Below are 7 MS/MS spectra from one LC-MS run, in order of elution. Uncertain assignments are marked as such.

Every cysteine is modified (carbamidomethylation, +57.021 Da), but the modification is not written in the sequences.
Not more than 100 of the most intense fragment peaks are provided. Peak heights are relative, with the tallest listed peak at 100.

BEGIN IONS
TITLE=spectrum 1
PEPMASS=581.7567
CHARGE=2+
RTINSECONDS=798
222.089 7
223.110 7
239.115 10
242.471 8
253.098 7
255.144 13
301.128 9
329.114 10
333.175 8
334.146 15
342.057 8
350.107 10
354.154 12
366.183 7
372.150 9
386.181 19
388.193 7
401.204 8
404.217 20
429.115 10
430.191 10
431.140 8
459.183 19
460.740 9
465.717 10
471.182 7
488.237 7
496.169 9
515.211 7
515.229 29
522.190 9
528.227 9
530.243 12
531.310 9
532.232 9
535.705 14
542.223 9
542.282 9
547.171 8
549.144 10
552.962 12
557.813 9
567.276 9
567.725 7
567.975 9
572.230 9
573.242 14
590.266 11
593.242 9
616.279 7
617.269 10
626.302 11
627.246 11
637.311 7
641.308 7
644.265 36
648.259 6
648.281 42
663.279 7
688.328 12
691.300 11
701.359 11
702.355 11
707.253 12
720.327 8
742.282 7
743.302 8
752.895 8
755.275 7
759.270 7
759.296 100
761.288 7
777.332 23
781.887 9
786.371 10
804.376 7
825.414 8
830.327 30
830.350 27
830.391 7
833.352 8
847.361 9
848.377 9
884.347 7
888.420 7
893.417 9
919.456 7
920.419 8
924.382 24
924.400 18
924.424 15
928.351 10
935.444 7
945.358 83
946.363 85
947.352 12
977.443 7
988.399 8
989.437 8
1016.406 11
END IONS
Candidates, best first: not identified

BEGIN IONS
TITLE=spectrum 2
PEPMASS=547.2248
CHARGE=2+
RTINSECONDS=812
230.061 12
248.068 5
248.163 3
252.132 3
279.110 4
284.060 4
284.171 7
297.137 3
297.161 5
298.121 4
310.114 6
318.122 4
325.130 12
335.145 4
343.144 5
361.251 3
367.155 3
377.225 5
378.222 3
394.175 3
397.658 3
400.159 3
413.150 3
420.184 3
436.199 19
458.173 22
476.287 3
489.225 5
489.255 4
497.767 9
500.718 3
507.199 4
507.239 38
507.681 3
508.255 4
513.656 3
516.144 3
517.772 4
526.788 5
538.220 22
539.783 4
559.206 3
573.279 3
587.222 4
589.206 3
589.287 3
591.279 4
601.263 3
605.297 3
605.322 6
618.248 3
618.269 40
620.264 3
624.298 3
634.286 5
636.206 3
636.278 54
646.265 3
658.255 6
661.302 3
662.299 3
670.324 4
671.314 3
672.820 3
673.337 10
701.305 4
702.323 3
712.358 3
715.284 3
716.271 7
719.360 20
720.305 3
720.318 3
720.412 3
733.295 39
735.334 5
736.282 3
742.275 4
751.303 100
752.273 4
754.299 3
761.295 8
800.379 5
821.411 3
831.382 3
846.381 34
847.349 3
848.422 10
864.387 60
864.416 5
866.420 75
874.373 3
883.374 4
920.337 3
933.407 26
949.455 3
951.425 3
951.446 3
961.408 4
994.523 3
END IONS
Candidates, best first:
- CSID[-18.0106]EATCR (very likely, 85%)
- another sequence or form (long shot, 15%)
Elemental formula: C41H68N14O17S2
Ion assignments: {"b2-H2O": 230.061, "b2": 248.068, "y2-NH3": 318.122, "y2": 335.145, "b3-H2O": 343.144, "y6++": 367.155, "y3": 436.199, "b4": 458.173, "y4-H2O": 489.225, "y4": 507.239, "precursor-H2O++": 538.220, "b5": 587.222, "y5-H2O": 618.269, "y5": 636.278, "b6": 658.255, "y6-H2O": 715.284, "y6-NH3": 716.271, "y6": 733.295, "y7": 846.381, "y8": 933.407}

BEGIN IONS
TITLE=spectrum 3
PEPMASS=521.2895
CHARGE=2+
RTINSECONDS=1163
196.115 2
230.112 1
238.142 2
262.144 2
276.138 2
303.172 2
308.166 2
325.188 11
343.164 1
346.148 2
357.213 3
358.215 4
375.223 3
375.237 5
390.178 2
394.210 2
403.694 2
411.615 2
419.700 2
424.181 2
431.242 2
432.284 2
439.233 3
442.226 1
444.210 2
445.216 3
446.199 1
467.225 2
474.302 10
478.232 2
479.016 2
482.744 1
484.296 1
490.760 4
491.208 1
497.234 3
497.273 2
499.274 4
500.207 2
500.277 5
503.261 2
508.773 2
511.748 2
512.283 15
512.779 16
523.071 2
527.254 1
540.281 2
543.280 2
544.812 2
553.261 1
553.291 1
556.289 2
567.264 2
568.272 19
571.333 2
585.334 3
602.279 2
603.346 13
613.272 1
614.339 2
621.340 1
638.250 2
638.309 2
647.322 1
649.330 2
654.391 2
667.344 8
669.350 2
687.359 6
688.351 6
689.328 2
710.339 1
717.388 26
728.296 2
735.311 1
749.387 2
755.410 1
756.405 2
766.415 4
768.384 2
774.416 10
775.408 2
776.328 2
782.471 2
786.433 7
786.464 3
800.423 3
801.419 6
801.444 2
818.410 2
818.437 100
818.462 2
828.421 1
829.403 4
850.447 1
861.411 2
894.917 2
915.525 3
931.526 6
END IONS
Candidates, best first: unidentified

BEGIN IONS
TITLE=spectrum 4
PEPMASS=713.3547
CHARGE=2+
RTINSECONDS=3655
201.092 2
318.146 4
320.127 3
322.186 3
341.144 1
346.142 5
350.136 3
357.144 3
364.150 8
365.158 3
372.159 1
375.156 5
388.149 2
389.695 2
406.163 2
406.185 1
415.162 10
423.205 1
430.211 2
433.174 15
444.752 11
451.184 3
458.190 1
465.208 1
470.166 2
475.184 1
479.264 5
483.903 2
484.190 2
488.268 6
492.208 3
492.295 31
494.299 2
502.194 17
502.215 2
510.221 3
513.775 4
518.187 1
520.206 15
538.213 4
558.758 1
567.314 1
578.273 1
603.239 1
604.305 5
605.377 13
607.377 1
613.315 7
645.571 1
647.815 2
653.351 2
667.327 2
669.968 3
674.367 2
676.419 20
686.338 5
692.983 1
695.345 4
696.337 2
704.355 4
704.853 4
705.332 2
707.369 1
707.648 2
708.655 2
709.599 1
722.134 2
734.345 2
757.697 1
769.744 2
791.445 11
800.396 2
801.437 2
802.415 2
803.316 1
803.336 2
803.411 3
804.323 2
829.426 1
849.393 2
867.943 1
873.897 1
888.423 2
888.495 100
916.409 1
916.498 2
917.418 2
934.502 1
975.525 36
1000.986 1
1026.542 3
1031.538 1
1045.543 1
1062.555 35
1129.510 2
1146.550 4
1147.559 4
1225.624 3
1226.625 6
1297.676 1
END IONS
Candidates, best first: unassigned

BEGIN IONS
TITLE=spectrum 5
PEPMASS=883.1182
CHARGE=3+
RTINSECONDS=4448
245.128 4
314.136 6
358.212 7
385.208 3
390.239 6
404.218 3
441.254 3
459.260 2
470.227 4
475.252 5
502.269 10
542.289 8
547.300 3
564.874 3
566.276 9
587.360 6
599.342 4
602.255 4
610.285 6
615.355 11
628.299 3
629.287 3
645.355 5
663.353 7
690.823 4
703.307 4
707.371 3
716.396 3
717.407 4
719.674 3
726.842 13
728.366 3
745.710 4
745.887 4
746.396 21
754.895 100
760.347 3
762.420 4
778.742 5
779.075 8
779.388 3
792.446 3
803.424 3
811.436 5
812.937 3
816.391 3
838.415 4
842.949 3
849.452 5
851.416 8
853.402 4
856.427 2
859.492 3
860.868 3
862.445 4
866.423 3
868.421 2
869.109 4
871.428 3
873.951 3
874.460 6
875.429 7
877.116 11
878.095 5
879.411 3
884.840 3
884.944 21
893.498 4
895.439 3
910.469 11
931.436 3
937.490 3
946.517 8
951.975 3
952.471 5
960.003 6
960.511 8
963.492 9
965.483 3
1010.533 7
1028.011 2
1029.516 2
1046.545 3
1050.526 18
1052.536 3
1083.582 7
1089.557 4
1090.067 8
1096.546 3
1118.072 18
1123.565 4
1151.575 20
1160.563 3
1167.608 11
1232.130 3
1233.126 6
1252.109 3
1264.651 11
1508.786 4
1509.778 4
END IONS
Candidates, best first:
- AME[-18.0106]VGSATVHSAQEAIHSLTGLAGEAK (likely, 80%)
- another sequence or form (long shot, 20%)
Ion assignments: {"y4": 404.218, "y5": 475.252, "y11++": 542.289, "y7": 645.355, "b14++": 690.823, "y8": 746.396, "y24+++": 778.742, "y24+++ 13C": 779.075, "b17++": 851.416, "y9": 859.492, "precursor-H2O+++": 877.116, "y18++": 910.469, "y10": 946.517, "y19++": 960.003, "y19++ 13C": 960.511, "y20++": 1010.533, "y11": 1083.582, "y22++": 1089.557, "y22++ 13C": 1090.067, "y23++": 1118.072, "y24++": 1167.608}

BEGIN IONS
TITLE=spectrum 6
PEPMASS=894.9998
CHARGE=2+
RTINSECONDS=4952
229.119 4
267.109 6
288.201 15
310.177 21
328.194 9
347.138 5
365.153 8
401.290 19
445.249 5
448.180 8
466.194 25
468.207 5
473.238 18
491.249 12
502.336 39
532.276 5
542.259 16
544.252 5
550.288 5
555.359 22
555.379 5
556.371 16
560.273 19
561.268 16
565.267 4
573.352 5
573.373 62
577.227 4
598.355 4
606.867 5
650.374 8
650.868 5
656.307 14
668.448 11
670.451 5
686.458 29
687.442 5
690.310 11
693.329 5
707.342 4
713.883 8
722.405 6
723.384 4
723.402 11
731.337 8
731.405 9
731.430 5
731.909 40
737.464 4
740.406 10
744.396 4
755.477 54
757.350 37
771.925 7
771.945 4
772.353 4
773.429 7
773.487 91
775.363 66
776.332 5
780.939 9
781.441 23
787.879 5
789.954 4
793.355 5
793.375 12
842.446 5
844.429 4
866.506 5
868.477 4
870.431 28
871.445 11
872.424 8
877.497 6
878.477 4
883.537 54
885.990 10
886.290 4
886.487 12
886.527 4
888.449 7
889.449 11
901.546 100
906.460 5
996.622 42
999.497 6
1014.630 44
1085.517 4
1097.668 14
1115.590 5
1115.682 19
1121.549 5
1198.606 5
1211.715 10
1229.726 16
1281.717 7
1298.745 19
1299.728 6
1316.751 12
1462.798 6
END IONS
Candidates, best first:
- EVVYS[-18.0106]NTIQSLATIIR (very likely, 85%)
- another sequence or form (long shot, 15%)
Elemental formula: C80H133N21O25
Ion assignments: {"b2": 229.119, "y2": 288.201, "b3-H2O": 310.177, "int. YS[-18.0106]N": 347.138, "y3": 401.290, "b4-H2O": 473.238, "b4": 491.249, "y4": 502.336, "a5": 532.276, "b5-H2O": 542.259, "y5-H2O": 555.359, "b5": 560.273, "y5": 573.373, "b6-H2O": 656.307, "y6-H2O": 668.448, "y6": 686.458, "y13-H2O++": 722.405, "y13++": 731.405, "y7-H2O": 755.477, "b7-H2O": 757.350, "y14-H2O++": 771.945, "y7": 773.487, "b7": 775.363, "y14++": 780.939, "b8-H2O": 870.431, "y8-H2O": 883.537, "precursor-H2O++": 885.990, "precursor-NH3++": 886.487, "b8": 888.449, "y8": 901.546, "y9-H2O": 996.622, "y9": 1014.630, "b10-H2O": 1085.517, "y10-H2O": 1097.668, "y10": 1115.682, "b11-H2O": 1198.606, "y11-H2O": 1211.715, "y11": 1229.726, "y12-NH3": 1281.717, "y12": 1298.745}

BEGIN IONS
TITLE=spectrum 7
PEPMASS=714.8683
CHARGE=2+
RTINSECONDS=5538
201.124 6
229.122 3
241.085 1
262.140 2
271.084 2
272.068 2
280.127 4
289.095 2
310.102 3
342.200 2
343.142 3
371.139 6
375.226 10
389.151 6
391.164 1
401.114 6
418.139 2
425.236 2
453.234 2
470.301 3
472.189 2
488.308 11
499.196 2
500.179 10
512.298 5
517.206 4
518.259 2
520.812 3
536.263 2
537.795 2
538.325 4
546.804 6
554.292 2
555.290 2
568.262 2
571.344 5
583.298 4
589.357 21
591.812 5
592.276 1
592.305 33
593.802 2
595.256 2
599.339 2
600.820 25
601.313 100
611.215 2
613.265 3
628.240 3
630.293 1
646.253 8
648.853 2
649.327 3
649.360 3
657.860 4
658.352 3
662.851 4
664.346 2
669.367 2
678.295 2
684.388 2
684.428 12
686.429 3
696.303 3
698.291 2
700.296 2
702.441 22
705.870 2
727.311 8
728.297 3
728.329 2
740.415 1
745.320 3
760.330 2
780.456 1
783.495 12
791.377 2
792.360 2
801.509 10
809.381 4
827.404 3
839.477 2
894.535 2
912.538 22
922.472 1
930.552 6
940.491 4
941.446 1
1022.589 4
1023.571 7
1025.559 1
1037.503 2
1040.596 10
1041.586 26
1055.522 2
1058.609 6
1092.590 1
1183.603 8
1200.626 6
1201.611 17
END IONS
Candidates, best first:
- DICQE[-18.0106]VLTLLDK (likely, 75%)
- DICQEVLT[-18.0106]LLDK (long shot, 10%)
- another sequence or form (long shot, 15%)
The doubt is over which residue is modified.
Ion assignments for the leading candidate: {"a2": 201.124, "b2": 229.122, "y2": 262.140, "int. CQ": 289.095, "int. LLD": 342.200, "b3-H2O": 371.139, "y3": 375.226, "b3": 389.151, "y4-H2O": 470.301, "y4": 488.308, "b4-H2O": 499.196, "b4-NH3": 500.179, "y9-NH3++": 512.298, "b4": 517.206, "y9++": 520.812, "y5-H2O": 571.344, "y5": 589.357, "y10-H2O++": 591.812, "y10-NH3++": 592.305, "y10++": 600.820, "b5-NH3": 611.215, "b5": 628.240, "y11-NH3++": 648.853, "y6-H2O": 684.428, "y6": 702.441, "precursor-H2O++": 705.870, "b6": 727.311, "y7-H2O": 783.495, "y7": 801.509, "y8-H2O": 894.535, "y8": 912.538, "b8": 941.446, "y9-H2O": 1022.589, "y9-NH3": 1023.571, "b9-NH3": 1037.503, "y9": 1040.596, "y10-NH3": 1183.603, "y10": 1200.626}

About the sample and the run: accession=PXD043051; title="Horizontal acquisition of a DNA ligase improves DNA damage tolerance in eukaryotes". Organism: Adineta vaga. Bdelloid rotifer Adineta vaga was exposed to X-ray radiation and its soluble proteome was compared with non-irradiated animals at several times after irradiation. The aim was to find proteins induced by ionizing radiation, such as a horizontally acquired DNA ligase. Recorded for this sample: material: whole animal soluble protein extract. The digestion used trypsin. The data come from timsTOF Pro.